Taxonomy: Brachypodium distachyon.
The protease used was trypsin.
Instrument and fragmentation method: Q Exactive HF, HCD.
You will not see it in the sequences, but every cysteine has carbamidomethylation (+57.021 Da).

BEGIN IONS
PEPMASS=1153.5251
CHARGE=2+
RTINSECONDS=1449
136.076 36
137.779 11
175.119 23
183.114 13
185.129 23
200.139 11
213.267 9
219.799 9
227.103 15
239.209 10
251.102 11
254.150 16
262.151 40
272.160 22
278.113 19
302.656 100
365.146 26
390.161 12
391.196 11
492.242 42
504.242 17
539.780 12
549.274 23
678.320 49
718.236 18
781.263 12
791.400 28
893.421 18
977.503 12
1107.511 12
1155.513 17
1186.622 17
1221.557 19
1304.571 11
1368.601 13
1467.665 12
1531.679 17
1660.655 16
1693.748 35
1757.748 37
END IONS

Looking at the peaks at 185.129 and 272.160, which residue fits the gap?
A residue mass of 87.032, that of serine (S), matches the observed gap of 87.031.

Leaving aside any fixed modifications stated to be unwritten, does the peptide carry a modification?
Yes. The peptide carries the following: oxidation on M9.

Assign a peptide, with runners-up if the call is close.
LASYNPEYM(+15.99)DESVLWTESR
Estimated confidence: 99%
Alternatives: none

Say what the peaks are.
imm. Y 136.076, y(1) 175.119, b(2) 185.129, int(PE) 227.103, int(SY) 251.102, b(3)-H2O 254.150, y(2) 262.151, b(3) 272.160, int(YN) 278.113, int(SYN) 365.146, y(3) 391.196, y(4) 492.242, b(5) 549.274, y(5) 678.320, y(6) 791.400, y(8) 977.503, y(10) 1221.557, y(11) 1368.601, y(12)-CH4SO 1467.665, y(12) 1531.679, y(14) 1757.748

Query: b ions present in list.
b2, b3 and b5.